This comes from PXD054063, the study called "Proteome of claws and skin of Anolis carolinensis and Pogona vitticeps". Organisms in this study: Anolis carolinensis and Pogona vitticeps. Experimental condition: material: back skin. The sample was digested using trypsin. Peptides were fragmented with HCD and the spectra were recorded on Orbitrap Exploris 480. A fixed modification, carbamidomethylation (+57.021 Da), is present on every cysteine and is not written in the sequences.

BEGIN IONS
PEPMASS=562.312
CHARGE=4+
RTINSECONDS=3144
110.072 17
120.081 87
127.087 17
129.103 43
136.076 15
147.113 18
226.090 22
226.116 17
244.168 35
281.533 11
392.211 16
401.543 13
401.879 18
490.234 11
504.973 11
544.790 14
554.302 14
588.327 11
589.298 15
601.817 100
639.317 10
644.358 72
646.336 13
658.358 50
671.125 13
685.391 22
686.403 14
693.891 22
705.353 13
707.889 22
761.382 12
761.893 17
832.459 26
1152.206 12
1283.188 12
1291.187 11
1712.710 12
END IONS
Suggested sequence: VENRARHPQNLVFDVQVPK (strong)
Modified residues: none | Theoretical neutral mass: 2245.2080 Da | Cleavages seen: 7 of 18 | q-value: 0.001 | Source protein: Inter-alpha-trypsin inhibitor heavy chain H2 isoform X1 (ITIH2, A0ABM5GLT0) | Location: 95-113 | Species: Pogona vitticeps | Observed mass: 2245.219 Da
Fragment annotation: 110.072 [imm. H], 120.081 [imm. F], 129.103 [y1-H2O], 147.113 [y1], 244.168 [y2], 401.543 [b10+++], 401.879 [b10+++ iso1], 490.234 [int. FDVQ], 544.790 [b9++], 601.817 [b10++], 658.358 [b11++], 685.391 [y6], 707.889 [b12++], 832.459 [y7]